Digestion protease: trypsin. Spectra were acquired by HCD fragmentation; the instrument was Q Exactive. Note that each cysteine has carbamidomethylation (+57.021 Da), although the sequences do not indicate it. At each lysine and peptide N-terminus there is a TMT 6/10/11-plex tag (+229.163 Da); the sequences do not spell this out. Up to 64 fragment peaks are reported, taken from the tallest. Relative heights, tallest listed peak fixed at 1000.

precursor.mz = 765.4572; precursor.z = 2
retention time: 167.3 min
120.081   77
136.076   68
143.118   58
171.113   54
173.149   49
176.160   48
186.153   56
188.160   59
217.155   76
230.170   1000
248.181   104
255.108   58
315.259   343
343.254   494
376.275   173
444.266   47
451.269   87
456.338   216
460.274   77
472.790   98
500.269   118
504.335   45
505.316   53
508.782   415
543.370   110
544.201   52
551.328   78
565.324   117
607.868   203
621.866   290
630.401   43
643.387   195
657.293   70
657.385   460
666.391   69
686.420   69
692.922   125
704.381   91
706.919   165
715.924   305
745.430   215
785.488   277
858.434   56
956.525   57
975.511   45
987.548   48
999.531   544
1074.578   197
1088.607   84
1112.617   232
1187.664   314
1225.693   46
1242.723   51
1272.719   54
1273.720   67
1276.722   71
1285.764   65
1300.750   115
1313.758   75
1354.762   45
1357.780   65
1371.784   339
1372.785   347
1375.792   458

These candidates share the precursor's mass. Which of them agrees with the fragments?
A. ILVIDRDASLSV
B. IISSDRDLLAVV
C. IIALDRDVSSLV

Option: B; peptide: IISSDRDLLAVV. The number of matched b and y ions is 6 for A, 18 for B and 5 for C.

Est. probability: 99%
Peak identities: 217.16: y2+, 785.49: y7+, 987.55: y9+, 1074.58: y10+, 1187.66: y11+, 343.25: b1+, 456.34: b2+, 543.37: b3+, 630.40: b4+, 745.43: b5+, 451.27: b6++, 508.78: b7++, 565.32: b8++, 1242.72: b9+, 621.87: b9++, 1313.76: b10+, 657.39: b10++, 706.92: b11++, 999.53: b7-NH3+, 500.27: b7-NH3++, 1112.62: b8-NH3+, 1225.69: b9-NH3+, 315.26: a1+, 1285.76: a10+, 143.12: internal AV-CO, 171.11: internal AV, 230.17: tag ion